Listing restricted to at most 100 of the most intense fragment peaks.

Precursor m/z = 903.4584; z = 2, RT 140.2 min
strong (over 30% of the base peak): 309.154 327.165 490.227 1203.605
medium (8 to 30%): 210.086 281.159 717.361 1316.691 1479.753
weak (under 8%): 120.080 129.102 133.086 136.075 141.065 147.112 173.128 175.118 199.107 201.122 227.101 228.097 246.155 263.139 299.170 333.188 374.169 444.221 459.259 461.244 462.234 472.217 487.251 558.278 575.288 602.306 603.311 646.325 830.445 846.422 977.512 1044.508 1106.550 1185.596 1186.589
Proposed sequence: (+43.01)-PSVYIPEFIAANQSAR - secure
PTMs: carbamylation on the N-terminus; Molecular formula: C81H124N22O25; Calculated mass: 1804.9108 Da; Cleavages seen: 15 of 15; Neutral mass: 1804.902 Da; Stretches of unproven order: none
What each peak is:
mz,ion
1203.605,y11
327.165,b3
309.154,b3-H2O
490.227,b4
210.086,b2-H2O
1316.691,y12
1479.753,y13
717.361,y7
228.097,b2
977.512,y9
646.325,y6
299.170,a3
830.445,y8
1186.589,y11-NH3
575.288,y5
603.311,b5
472.217,b4-H2O
175.118,y1
374.169,internal PEF
227.101,internal PE
136.075,Y immonium
120.080,F immonium
602.306,y11²⁺
1106.550,y10
141.065,b1
333.188,y3
462.234,a4
461.244,y4
1185.596,y11-H2O
487.251,internal IPEF
444.221,y4-NH3
199.107,internal PE-CO
263.139,internal VY
246.155,y2

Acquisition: Sample source (organism): Homo sapiens. Conditions of this sample: run type: fraction series; strain: HEK293; material: cells; dose: 1 mg peptide; fraction: 01. Proteins were digested with trypsin. The spectra were recorded with HCD fragmentation.